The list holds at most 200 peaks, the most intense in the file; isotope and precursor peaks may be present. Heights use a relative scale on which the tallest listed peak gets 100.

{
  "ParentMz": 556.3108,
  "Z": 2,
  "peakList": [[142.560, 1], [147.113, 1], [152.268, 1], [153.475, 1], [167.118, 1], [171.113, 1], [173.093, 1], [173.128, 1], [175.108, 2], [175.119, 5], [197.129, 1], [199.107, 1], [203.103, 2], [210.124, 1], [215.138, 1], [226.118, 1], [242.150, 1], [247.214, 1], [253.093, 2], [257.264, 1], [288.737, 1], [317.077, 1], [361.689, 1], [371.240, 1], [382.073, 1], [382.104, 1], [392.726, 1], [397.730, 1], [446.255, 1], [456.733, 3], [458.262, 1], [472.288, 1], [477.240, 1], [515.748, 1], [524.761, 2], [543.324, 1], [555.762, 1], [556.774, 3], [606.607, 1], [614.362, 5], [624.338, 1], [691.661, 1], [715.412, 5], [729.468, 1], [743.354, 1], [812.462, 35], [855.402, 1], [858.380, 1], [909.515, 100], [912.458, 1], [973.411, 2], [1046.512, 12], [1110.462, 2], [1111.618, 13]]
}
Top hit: TTPPTAATPVR, 99%
Mass error: +3.3 ppm; Backbone bonds with an ion: 8 of 10; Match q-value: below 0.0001; Protein: Fibronectin (Fn1, P11276); Organism: Mus musculus; Precursor neutral mass: 1110.607 Da
What each peak is: y9 (909.515), y8 (812.462), p (1111.618), y1 (175.119), y7 (715.412), y6 (614.362), b2 (203.103), a2 (175.108), y4 (472.288), y5 (543.324), y8-H2O++ (397.730), internal TA (173.093), y9-H2O++ (446.255), y3 (371.240), internal TP (199.107), internal PV (197.129), internal TP-CO (171.113)

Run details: Organism: Mus musculus. Recorded for this sample: material: RNA pull-down eluate from differentiated neuronal cell lysate; extract: desthiobiotinylated RNA affinity purification. The enzyme used for digestion was trypsin. MS/MS acquired on Q Exactive HF. Multiply charged fragments may be listed at their singly charged m/z, since the data were charge-deconvoluted.